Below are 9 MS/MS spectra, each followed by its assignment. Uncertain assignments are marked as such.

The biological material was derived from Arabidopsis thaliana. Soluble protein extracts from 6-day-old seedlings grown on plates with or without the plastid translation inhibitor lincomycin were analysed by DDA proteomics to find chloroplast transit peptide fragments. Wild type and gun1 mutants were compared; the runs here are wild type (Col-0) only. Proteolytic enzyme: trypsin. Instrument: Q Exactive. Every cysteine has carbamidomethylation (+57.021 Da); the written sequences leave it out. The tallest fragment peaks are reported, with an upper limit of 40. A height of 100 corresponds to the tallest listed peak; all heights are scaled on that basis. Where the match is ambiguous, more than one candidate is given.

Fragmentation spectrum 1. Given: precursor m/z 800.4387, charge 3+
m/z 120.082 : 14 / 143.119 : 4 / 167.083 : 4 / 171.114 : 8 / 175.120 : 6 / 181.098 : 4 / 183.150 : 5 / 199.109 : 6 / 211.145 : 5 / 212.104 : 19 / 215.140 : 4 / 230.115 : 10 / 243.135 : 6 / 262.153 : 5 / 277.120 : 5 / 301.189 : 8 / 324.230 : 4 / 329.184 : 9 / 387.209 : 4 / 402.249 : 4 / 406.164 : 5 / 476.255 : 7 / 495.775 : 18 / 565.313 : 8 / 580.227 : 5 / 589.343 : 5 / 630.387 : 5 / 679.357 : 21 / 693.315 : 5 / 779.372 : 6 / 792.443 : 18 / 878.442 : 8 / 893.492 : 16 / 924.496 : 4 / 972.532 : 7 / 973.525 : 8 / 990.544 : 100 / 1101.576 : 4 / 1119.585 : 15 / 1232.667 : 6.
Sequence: VVPILVGAVSPENEAMYGELLAK - 0.60 / LCSIDAGVLINPSTDVSARRVR - 0.05
Another sequence also explains some of the peaks.
Precursor neutral mass: 2398.294 Da
Identified fragments for the leading candidate:
ion	m/z
y6	630.387
y8	924.496

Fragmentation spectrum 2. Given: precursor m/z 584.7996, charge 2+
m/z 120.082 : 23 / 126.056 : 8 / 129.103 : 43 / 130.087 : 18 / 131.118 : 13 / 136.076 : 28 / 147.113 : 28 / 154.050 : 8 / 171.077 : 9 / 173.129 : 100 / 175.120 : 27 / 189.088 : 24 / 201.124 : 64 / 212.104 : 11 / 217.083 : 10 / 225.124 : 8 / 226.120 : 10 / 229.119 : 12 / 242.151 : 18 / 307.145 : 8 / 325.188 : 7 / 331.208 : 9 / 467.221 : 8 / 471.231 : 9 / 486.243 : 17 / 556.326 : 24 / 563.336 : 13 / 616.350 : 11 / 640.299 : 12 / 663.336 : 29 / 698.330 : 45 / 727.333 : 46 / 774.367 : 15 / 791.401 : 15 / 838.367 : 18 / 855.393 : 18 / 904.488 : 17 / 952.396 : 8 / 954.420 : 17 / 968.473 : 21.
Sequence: SILQSSM(+15.99)STAK - 0.99
Mods: oxidation on M7 | Monoisotopic mass: 1167.5805 Da | Precursor error: +3.5 ppm | Precursor neutral mass: 1167.585 Da | Stretches of unproven order: S1-I2, S6-A10
Identified fragments:
ion	m/z
y1-H2O	129.103
y1-NH3	130.087
y1	147.113
a2	173.129
b2	201.124
y6	640.299
y7-CH4SO	663.336
y7	727.333
y8-NH3	838.367
y8	855.393
y9	968.473

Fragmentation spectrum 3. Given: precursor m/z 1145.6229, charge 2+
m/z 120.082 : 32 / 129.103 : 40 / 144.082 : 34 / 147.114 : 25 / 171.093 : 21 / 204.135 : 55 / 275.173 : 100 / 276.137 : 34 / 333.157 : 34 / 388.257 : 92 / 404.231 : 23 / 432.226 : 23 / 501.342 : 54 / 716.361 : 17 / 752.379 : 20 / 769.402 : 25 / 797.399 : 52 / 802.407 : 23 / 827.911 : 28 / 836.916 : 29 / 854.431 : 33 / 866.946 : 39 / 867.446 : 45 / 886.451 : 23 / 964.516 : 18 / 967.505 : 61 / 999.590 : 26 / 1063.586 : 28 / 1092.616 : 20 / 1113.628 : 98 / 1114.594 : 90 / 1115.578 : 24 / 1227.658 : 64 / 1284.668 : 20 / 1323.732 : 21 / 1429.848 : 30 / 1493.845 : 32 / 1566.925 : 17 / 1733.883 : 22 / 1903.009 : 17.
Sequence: FQGVVEHGLFLGM(+15.99)ATSVIIAGK - 0.99
Mods: oxidation on M13 | Monoisotopic mass: 2289.2191 Da | Precursor error: +5.3 ppm | Precursor neutral mass: 2289.231 Da | Stretches of unproven order: F1-Q2, V5-H7, G8-L9, F10-L11, A14-T15, S16-V17
Identified fragments:
ion	m/z
imm(F)	120.082
y1-H2O	129.103
y1	147.114
y2	204.135
y3	275.173
b2	276.137
b3	333.157
y4	388.257
a4	404.231
b4	432.226
y5	501.342
b13^2	716.361
a7	769.402
b7	797.399
b15^2	802.407
b16-H2O^2	836.916
b17-H2O^2	886.451
b9	967.505
y11-CH4SO	999.590
y11	1063.586
prec-CH4SO^2	1113.628
b11	1227.658
b12	1284.668
y13	1323.732
y15-CH4SO	1429.848
y15	1493.845

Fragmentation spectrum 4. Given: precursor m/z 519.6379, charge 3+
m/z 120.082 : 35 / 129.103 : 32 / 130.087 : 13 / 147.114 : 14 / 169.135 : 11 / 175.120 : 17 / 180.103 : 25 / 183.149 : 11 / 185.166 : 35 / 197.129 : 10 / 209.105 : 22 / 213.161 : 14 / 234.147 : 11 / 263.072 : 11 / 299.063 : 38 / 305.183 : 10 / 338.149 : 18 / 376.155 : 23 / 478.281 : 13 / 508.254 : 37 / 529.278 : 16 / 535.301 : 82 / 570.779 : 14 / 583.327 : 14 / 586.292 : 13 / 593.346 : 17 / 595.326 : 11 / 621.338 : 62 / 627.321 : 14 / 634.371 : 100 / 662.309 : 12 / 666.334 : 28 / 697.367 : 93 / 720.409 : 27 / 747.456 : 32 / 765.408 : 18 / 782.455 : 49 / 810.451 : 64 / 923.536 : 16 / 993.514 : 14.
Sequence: TRVPENIIVGFVGR - 0.99
Mods: none | Monoisotopic mass: 1555.8835 Da | Precursor error: +5.4 ppm | Precursor neutral mass: 1555.892 Da | Stretches of unproven order: T1-E5, F11-G13
Identified fragments:
ion	m/z
imm(F)	120.082
int VP-CO	169.135
y1	175.120
int IV-CO	185.166
int VP	197.129
int IV	213.161
y4	478.281
y5	535.301
b5	583.327
y6	634.371
b6	697.367
y7	747.456
a7	782.455
b7	810.451
b8	923.536

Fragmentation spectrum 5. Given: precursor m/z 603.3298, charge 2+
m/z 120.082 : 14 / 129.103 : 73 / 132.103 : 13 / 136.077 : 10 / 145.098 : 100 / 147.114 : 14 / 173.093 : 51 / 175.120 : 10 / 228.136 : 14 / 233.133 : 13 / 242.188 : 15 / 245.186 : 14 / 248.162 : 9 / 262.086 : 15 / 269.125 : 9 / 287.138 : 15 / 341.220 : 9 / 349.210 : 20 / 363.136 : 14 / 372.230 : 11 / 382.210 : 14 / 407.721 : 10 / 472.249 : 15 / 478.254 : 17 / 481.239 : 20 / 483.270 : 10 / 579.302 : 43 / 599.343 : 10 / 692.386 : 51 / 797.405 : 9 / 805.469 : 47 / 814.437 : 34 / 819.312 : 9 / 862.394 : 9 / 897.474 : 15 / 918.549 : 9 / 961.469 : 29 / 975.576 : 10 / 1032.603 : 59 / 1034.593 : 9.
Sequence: LKEEVTNM(+15.99)II - 0.99
Mods: oxidation on M8 | Monoisotopic mass: 1204.6373 Da | Precursor error: +6.4 ppm | Precursor neutral mass: 1204.645 Da | Stretches of unproven order: L1-K2, E3-V5, T6-N7
Identified fragments:
ion	m/z
y1	132.103
b2	242.188
y2	245.186
b7^2	407.721
b8^2	481.239
b5	599.343
b7-NH3	797.405
b7	814.437
b8-CH4SO	897.474
b8	961.469

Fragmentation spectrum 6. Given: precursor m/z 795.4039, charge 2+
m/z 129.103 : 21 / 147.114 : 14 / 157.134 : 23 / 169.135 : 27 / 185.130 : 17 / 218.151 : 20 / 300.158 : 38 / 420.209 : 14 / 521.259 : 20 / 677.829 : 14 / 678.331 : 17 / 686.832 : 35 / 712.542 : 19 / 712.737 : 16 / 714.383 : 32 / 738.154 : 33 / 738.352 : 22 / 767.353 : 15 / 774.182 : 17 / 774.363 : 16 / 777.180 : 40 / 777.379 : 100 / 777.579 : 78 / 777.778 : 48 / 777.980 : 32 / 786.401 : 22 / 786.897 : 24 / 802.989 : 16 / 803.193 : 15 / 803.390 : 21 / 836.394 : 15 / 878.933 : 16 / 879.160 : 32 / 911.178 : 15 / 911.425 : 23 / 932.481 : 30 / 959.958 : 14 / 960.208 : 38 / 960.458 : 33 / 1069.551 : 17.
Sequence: LRSELDFAHTSDAK - 0.90
Mods: none | Monoisotopic mass: 1588.7845 Da | Precursor error: +5.5 ppm | Precursor neutral mass: 1588.793 Da | Stretches of unproven order: L1-D6, F7-A8, S11-D12
Identified fragments:
ion	m/z
y1-H2O	129.103
y1	147.114
y2	218.151
y4	420.209
y5	521.259
b12-H2O^2	677.829
b12-H2O^2+i	678.331
b12^2	686.832
b6	714.383
prec-H2O^2	786.401
prec-NH3^2	786.897
b8	932.481
b9	1069.551

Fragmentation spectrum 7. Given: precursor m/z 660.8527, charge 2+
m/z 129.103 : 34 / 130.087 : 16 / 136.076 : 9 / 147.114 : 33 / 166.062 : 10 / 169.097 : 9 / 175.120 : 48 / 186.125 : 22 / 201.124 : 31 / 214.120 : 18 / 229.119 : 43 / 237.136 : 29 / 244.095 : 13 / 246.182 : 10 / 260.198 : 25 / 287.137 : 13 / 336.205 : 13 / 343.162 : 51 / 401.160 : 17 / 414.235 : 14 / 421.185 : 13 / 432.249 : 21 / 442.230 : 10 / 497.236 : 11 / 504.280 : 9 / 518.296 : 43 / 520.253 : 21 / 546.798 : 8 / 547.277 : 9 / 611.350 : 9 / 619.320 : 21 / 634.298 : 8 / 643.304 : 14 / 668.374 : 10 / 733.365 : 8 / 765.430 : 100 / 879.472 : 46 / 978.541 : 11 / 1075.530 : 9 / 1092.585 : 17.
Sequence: VENVNPGHEVVK - 0.99
Mods: none | Monoisotopic mass: 1319.6834 Da | Precursor error: +5.7 ppm | Species: Arabidopsis thaliana | Precursor neutral mass: 1319.691 Da | Stretches of unproven order: V1-E2, H8-V10
Identified fragments:
ion	m/z
y1-H2O	129.103
y1-NH3	130.087
y1	147.114
int NV-CO	186.125
a2	201.124
int NV	214.120
b2	229.119
int EN	244.095
y2	246.182
b3	343.162
a4	414.235
int PGHE	421.185
b4	442.230
int PGHEV	520.253
y10^2	546.798
y5	611.350
int PGHEVV	619.320
y6	668.374
y7	765.430
y8	879.472
y9	978.541
b10	1075.530
y10	1092.585

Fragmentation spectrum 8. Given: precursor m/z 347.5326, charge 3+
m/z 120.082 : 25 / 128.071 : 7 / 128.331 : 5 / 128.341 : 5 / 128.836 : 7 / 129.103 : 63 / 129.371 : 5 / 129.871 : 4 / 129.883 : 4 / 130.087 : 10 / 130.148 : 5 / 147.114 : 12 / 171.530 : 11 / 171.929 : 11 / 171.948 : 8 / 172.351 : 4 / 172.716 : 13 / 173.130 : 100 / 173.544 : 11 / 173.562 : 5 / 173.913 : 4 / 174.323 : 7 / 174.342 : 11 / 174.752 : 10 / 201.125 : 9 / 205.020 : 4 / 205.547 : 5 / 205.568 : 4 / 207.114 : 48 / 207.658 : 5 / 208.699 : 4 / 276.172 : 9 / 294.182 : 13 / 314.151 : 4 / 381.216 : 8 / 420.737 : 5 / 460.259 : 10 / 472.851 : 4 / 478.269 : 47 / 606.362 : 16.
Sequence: SLSFKPSFK - 0.99
Mods: none | Monoisotopic mass: 1039.5702 Da | Precursor error: +5.5 ppm | Precursor neutral mass: 1039.576 Da | Stretches of unproven order: S1-L2, S3-F4
Identified fragments:
ion	m/z
imm(F)	120.082
y1-H2O	129.103
y1-NH3	130.087
y1	147.114
a2	173.130
b2	201.125
y2-H2O	276.172
y2	294.182
y3	381.216
y7^2	420.737
y4-H2O	460.259
y4	478.269
y5	606.362

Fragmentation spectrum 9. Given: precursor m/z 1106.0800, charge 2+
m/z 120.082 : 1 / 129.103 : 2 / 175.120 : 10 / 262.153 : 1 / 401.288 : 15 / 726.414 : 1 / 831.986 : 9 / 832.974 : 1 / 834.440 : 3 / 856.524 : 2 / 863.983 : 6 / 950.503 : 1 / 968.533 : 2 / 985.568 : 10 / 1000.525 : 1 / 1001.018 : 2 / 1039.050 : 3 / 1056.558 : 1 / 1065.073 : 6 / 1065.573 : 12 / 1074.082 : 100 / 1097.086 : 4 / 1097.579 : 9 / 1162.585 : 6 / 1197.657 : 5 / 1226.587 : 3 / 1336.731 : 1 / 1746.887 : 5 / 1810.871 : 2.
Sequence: NPSADM(+15.99)LLRPDELNLDLIR - 0.90
Mods: oxidation on M6 | Monoisotopic mass: 2210.1365 Da | Precursor error: +4.0 ppm | Species: Arabidopsis thaliana | Precursor neutral mass: 2210.145 Da | Stretches of unproven order: N1-P2, S3-D5, M6-R9, P10-D11, L13-D16
Identified fragments:
ion	m/z
y1	175.120
y3	401.288
y6-NH3	726.414
y14-CH4SO^2	831.986
y7	856.524
y14^2	863.983
b9-CH4SO	950.503
y8-NH3	968.533
y8	985.568
y17^2	1000.525
y17^2+i	1001.018
prec-CH4SO^2	1074.082
prec-H2O^2	1097.086
prec-NH3^2	1097.579
b11-CH4SO	1162.585
y10	1197.657
b11	1226.587
y11-NH3	1336.731
b16	1810.871